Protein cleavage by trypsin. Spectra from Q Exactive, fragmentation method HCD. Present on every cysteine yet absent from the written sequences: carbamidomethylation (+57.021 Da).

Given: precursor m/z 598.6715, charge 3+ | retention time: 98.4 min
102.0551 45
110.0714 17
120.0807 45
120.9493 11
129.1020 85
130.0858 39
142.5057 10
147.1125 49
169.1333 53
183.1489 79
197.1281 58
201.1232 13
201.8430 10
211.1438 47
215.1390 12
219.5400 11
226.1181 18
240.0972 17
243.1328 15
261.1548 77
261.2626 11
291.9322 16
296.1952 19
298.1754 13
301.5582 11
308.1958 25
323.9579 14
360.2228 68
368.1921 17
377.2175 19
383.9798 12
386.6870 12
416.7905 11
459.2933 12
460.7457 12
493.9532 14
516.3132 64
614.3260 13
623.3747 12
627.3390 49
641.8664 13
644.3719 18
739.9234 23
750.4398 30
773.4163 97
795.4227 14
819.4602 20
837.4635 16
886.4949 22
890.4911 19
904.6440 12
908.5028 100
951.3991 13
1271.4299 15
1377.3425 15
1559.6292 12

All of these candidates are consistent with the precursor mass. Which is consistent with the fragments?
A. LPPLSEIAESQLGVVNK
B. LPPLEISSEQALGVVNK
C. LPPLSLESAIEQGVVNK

Which one? C, LPPLSLESAIEQGVVNK. The number of matched b and y ions is 8 for A, 9 for B and 13 for C.

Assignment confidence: 0.99
Fragment assignments: 908.5028 (b9), 773.4163 (y7), 129.1020 (y1-H2O), 183.1489 (a2), 261.1548 (y2), 360.2228 (y3), 516.3132 (y5), 627.3390 (y6-NH3), 147.1125 (y1), 211.1438 (b2), 102.0551 (Imm-E), 130.0858 (y1-NH3), 750.4398 (b7), 308.1958 (b3), 886.4949 (y8), 819.4602 (b8-H2O), 890.4911 (b9-H2O), 644.3719 (y6), 837.4635 (b8), 243.1328 (int(LE)), 298.1754 (int(PLS)), 201.1232 (int(LS)), 459.2933 (y4), 215.1390 (int(LE-CO))